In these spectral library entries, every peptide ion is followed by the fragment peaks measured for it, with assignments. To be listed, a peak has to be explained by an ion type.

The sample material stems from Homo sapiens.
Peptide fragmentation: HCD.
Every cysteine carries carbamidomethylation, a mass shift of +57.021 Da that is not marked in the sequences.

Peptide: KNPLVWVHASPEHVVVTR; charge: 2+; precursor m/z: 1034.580
159.091 10 imm(W)
175.118 18 y1
211.144 14 internal PL
226.118 7 b2-NH3
243.145 11 b2
276.166 7 y2
310.211 21 internal PLV
325.187 13 internal NPL
375.233 6 y3
424.257 10 internal NPLV
436.255 8 b4-NH3
474.301 7 y4
496.291 13 internal PLVW
535.322 14 b5-NH3
552.349 21 b5
595.359 12 internal PLVWV
710.431 16 y6
721.400 6 b6-NH3
738.432 10 b6
758.902 7 y13^2
837.495 23 b7
913.504 53 y16^2
936.524 31 y8
970.522 11 y17^2
974.552 16 b8
1023.556 46 y9
1025.572 8 precursor-H2O^2
1026.064 14 precursor-NH3^2
1045.589 16 b9
1094.596 45 y10
1132.627 10 b10
1231.653 100 y11
1330.719 40 y12
1516.798 69 y13
1615.866 17 y14
Match confidence: 0.99

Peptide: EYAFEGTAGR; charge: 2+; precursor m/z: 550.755
120.081 38 imm(F)
136.076 2 imm(Y)
175.119 2 y1
191.118 7 internal AF-CO
219.114 7 internal AF
232.141 5 y2
249.122 2 internal FE-CO
265.119 44 a2
275.103 12 b2-H2O
277.119 15 internal FE
293.114 27 b2
303.179 15 y3
346.140 31 b3-H2O
348.156 6 internal AFE
360.178 5 y7-H2O^2
364.151 17 b3
369.183 14 y7^2
404.226 11 y4
404.703 3 y8^2
461.248 100 y5
483.229 2 a4
486.236 3 y9^2
493.209 16 b4-H2O
511.223 3 b4
572.279 12 y6-H2O
590.291 90 y6
622.254 6 b5-H2O
640.266 2 b5
737.359 58 y7
808.397 66 y8
Match confidence: 0.99